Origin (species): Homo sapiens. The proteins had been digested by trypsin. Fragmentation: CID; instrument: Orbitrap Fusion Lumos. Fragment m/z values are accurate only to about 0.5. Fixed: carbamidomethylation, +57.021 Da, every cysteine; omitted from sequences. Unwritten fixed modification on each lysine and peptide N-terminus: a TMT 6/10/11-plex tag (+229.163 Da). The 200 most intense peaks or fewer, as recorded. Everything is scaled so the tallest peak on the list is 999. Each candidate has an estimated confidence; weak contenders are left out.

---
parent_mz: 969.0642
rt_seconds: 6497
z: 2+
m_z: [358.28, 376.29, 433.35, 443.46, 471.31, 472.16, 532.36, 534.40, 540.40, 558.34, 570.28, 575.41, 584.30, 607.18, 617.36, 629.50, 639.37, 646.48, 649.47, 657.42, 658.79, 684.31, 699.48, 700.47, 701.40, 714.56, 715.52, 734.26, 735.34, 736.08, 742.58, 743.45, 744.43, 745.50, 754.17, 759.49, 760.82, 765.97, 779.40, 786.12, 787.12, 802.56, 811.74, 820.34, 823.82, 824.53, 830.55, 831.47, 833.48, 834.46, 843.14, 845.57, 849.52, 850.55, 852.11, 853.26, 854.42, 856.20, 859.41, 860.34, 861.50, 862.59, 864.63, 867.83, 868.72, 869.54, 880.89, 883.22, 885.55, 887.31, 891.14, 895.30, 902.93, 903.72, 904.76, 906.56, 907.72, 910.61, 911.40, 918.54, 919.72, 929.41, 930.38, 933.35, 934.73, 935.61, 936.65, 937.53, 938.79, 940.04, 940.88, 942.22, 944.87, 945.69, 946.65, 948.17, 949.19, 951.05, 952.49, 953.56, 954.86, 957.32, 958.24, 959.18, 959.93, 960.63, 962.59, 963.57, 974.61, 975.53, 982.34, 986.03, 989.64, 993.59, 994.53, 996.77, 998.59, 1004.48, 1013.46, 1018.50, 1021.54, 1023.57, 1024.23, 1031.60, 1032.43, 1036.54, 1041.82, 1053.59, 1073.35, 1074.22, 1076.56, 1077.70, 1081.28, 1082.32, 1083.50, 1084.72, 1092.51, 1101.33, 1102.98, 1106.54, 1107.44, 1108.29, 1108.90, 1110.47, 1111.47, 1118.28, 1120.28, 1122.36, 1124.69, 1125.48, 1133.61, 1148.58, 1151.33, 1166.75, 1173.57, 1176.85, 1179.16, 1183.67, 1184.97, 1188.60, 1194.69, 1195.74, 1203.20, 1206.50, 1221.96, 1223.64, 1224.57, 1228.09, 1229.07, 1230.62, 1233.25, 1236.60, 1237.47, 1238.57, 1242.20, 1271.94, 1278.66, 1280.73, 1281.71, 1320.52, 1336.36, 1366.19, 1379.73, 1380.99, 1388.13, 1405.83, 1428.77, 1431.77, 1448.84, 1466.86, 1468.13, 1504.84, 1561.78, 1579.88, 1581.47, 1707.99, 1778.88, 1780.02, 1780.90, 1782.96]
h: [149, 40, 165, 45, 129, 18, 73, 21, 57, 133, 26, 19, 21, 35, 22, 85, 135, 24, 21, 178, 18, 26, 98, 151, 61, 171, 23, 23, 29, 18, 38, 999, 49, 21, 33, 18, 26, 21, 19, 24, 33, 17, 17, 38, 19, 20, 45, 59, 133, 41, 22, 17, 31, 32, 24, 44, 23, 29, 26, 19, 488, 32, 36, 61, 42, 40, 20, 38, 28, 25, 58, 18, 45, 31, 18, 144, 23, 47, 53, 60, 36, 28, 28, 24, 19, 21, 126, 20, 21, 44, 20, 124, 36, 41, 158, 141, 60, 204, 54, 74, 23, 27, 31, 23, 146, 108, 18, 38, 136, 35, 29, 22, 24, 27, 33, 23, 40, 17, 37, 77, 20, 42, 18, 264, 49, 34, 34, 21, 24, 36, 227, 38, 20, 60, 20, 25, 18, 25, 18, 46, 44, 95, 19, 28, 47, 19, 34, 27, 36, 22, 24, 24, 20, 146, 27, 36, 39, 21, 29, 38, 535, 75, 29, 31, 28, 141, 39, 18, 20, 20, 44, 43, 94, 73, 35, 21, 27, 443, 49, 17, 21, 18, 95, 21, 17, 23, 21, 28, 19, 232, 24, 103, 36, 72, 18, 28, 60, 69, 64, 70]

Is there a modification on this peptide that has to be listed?
No, none.

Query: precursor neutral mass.
Computed: 1936.114 Da. Method: (m/z − 1.00728) × 2.

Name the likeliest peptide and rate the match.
{"QISVGFIGYPNVGK": "99%"}

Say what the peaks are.
376.29 → y_1+
433.35 → y_2+
532.36 → y_3+
646.48 → y_4+
743.45 → y_5+
906.56 → y_6+
963.57 → y_7+
1076.56 → y_8+
1223.64 → y_9+
1280.73 → y_10+
1379.73 → y_11+
1466.86 → y_12+
1579.88 → y_13+
358.28 → b_1+
471.31 → b_2+
558.34 → b_3+
657.42 → b_4+
714.56 → b_5+
861.50 → b_6+
974.61 → b_7+
1031.60 → b_8+
1194.69 → b_9+
1405.83 → b_11+
1504.84 → b_12+
540.40 → b_3-H2O+
639.37 → b_4-H2O+
629.50 → a_4+
833.48 → a_6+
946.65 → a_7+
959.93 → precursor-H2O++
472.16 → b_2+ isotope
715.52 → b_5+ isotope
744.43 → y_5+ isotope
862.59 → b_6+ isotope
907.72 → y_6+ isotope
975.53 → b_7+ isotope
1032.43 → b_8+ isotope
1077.70 → y_8+ isotope
1195.74 → b_9+ isotope
1224.57 → y_9+ isotope
1281.71 → y_10+ isotope

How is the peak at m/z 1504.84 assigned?
The ion b_12+ gives the peak at m/z 1504.84; it corresponds to the first 12 residues (QISVGFIGYPNV), charge 1+.

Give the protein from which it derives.
Nucleolar GTP-binding protein 2 (GNL2, Q13823), residues 310 to 323.

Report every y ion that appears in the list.
y1, y2, y3, y4, y5, y6, y7, y8, y9, y10, y11, y12 and y13.